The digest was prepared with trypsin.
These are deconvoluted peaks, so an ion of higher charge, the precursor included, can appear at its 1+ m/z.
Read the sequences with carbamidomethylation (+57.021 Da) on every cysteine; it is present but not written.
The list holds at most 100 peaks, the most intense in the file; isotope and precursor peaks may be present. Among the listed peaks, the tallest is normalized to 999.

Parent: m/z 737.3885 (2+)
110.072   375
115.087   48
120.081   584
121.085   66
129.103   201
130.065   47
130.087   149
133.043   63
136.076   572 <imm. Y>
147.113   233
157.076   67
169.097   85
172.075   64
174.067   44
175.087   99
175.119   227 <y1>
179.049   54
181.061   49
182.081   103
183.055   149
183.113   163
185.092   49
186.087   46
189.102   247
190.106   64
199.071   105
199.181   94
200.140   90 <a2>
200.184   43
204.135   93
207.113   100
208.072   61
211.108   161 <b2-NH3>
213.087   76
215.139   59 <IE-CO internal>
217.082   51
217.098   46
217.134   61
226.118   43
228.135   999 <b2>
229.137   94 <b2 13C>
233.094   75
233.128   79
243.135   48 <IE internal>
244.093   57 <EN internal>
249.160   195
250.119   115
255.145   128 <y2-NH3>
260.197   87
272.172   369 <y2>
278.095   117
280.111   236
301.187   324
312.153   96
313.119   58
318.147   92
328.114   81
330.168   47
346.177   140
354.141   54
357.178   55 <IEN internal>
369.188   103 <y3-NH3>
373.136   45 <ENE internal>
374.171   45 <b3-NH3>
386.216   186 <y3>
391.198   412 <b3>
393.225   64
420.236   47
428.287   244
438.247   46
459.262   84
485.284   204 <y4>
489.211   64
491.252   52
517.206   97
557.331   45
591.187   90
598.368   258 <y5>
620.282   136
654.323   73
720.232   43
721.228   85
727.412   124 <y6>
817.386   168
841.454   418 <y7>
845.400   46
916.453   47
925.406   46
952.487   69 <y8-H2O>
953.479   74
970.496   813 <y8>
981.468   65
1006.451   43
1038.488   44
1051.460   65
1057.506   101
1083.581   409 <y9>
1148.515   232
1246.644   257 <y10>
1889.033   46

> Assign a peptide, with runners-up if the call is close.
1) LNYIENEIVNPR, probability 0.99

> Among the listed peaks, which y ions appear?
y1, y2, y3, y4, y5, y6, y7, y8, y9 and y10.

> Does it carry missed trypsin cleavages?
None present.